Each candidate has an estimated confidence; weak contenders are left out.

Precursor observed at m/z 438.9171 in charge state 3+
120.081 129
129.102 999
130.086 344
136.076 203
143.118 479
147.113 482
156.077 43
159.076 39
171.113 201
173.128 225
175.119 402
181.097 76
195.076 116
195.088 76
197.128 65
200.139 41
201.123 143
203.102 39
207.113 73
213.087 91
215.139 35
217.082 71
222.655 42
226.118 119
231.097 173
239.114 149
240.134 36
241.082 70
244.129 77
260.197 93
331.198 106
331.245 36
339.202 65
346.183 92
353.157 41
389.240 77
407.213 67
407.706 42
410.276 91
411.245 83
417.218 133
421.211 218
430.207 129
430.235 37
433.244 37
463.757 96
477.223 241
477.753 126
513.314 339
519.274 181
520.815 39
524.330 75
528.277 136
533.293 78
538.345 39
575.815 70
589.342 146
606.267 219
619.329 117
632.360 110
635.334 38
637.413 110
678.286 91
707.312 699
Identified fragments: y1-H2O = 129.10, y1-NH3 = 130.09, y1 = 147.11, b3-H2O^2 = 207.11, y2 = 260.20, b7^2 = 421.21, precursor-NH3^3 = 433.24, b8^2 = 477.75, b9-H2O^2 = 519.27, y9^2 = 520.82, b4 = 528.28, b10-H2O^2 = 575.82, y10^2 = 589.34
Possible peptides:
1) HHRPGQQITLK [confident]
Theoretical neutral mass: 1313.7317 Da
Explained intensity: 32%
Bond coverage: 7 of 10
Precursor neutral mass: 1313.729 Da
Order not fixed by the main ion series: R3-P4, G5-Q7

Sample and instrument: The specimen is from Homo sapiens. Sample details: strain: LX-2; material: hepatic stellate cell lysate (in vitro labeling); comparison: 10 µM DP-PT probe versus 10 µM DP-PT probe plus 50 µM DP. Digest: trypsin. The measurements used Q Exactive as the mass spectrometer and HCD for fragmentation.